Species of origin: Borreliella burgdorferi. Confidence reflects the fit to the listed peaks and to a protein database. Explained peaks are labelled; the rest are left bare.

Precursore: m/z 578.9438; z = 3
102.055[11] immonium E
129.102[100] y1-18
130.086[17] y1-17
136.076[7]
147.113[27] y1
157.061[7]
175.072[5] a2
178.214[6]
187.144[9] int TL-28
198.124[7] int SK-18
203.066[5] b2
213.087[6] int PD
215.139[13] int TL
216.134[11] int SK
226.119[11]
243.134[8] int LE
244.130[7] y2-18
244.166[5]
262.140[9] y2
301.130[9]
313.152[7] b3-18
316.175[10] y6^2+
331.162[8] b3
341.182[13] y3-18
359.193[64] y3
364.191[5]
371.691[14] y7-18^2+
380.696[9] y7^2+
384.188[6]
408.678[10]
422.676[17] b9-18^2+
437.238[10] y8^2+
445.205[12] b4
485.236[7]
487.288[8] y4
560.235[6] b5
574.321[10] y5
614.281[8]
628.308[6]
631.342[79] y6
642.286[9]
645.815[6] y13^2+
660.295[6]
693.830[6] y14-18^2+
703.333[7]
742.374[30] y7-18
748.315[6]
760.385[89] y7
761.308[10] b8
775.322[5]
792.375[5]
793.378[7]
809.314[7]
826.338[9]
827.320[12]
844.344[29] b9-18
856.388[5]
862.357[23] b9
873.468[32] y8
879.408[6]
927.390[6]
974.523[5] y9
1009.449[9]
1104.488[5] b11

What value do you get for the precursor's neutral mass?
Evaluating 3 × (m/z − 1.00728) gives 1733.810 Da.

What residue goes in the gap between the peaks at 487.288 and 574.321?
Delta = 87.033; match: serine (S) (residue mass 87.032).

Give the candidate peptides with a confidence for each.
SDKNN[Deamidated]GSGTLEGSKPDK
Confidence: high, 98%

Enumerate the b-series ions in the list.
b2, b3, b4, b5, b8, b9 and b11.

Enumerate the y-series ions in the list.
y1, y2, y3, y4, y5, y6, y7, y8, y9 and y13.

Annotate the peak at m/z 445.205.
m/z 445.205 is assigned as b4, that is, the first 4 residues (SDKN), charge 1+.

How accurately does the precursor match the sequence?
We calculate m/z 578.9429, so the error is +1.6 ppm.